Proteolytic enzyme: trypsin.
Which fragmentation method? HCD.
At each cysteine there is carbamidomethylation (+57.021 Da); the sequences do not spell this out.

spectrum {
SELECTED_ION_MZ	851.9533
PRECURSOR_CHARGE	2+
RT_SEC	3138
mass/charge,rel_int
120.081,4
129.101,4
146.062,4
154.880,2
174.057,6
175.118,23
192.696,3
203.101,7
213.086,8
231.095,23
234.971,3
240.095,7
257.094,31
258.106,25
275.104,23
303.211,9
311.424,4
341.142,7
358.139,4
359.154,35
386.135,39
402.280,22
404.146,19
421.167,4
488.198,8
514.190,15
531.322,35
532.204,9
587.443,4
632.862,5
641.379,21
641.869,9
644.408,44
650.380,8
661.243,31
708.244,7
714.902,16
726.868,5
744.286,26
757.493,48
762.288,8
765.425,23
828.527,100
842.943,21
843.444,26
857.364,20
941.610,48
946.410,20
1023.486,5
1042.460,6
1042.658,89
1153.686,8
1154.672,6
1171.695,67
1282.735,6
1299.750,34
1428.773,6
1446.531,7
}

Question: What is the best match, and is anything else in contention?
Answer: (+42.01)-MTEQETLALLEVKR
Confidence in the match: 99%
Runners-up: none

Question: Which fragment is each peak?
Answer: y1 = 175.118 | y2 = 303.211 | y3 = 402.280 | y4 = 531.322 | y5 = 644.408 | y6 = 757.493 | y7 = 828.527 | y8 = 941.610 | y9 = 1042.658 | y10 = 1171.695 | y11 = 1299.750 | y11²⁺ = 650.380 | y12²⁺ = 714.902 | y13²⁺ = 765.425 | b1 = 174.057 | b2 = 275.104 | b3 = 404.146 | b4 = 532.204 | b5 = 661.243 | b6 = 762.288 | b8 = 946.410 | y10-H2O = 1153.686 | y10-NH3 = 1154.672 | y11-NH3 = 1282.735 | y11-H2O²⁺ = 641.379 | y11-NH3²⁺ = 641.869 | b2-H2O = 257.094 | b3-H2O = 386.135 | b4-H2O = 514.190 | b6-H2O = 744.286 | b7-H2O = 857.364 | b9-NH3 = 1042.460 | a1 = 146.062 | precursor-H2O²⁺ = 842.943 | precursor-NH3²⁺ = 843.444 | TE-CO internal = 203.101 | TE-H2O internal = 213.086 | TE internal = 231.095 | EQ-H2O internal = 240.095 | EQ internal = 258.106 | TEQ-H2O internal = 341.142 | TEQ internal = 359.154 | TEQE internal = 488.198

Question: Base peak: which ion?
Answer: At m/z 828.527 the ion is y7, which denotes the last 7 residues (ALLEVKR), charge 1+.

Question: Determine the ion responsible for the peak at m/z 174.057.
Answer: At m/z 174.057: b1, corresponding to the first residue (M), charge 1+.

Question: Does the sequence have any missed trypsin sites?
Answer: 1 missed: after K13.